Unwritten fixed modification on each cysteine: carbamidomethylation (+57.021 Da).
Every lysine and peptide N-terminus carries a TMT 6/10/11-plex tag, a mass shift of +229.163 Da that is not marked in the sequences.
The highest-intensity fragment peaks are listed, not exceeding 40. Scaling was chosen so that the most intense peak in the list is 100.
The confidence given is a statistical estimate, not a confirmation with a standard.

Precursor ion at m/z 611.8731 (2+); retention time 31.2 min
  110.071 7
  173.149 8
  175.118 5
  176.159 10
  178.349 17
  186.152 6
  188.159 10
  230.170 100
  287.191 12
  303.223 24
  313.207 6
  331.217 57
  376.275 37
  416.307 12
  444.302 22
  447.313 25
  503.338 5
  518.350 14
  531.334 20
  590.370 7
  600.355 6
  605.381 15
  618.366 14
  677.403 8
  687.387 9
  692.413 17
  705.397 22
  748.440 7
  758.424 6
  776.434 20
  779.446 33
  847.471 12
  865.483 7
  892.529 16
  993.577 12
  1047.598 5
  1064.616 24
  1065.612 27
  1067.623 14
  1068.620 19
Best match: TISSSAAK
Posterior probability: 99%
PTMs: only the fixed ones
Monoisotopic mass: 1221.7334 Da
Mass error: -1.5 ppm
Share of listed intensity explained: 73%
Bonds covered: 7 of 7
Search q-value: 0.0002
Source protein: Glutamyl-tRNA(Gln) amidotransferase subunit B, mitochondrial (GATB, O75879)
Measured neutral mass: 1221.732 Da
Order not fixed by the main ion series: none
Identified fragments:
  110.071 7 "n/a"
  173.149 8 "n/a"
  175.118 5 "n/a"
  176.159 10 "n/a"
  178.349 17 "n/a"
  186.152 6 "n/a"
  188.159 10 "n/a"
  230.170 100 "tag ion"
  287.191 12 "n/a"
  303.223 24 "a1"
  313.207 6 "n/a"
  331.217 57 "b1"
  376.275 37 "y1"
  416.307 12 "a2"
  444.302 22 "b2"
  447.313 25 "y2"
  503.338 5 "a3"
  518.350 14 "y3"
  531.334 20 "b3"
  590.370 7 "a4"
  600.355 6 "b4-H2O"
  605.381 15 "y4"
  618.366 14 "b4"
  677.403 8 "a5"
  687.387 9 "b5-H2O"
  692.413 17 "y5"
  705.397 22 "b5"
  748.440 7 "a6"
  758.424 6 "b6-H2O"
  776.434 20 "b6"
  779.446 33 "y6"
  847.471 12 "b7"
  865.483 7 "n/a"
  892.529 16 "y7"
  993.577 12 "n/a"
  1047.598 5 "n/a"
  1064.616 24 "n/a"
  1065.612 27 "n/a"
  1067.623 14 "n/a"
  1068.620 19 "n/a"

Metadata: Species in the dataset: Homo sapiens and Mus musculus. Conditions of this sample: material: patient-derived xenograft tumor; clinical group: ER-positive breast cancer; fraction: 05. Proteolysis was carried out with trypsin. Instrument = LTQ Orbitrap; fragmentation = HCD.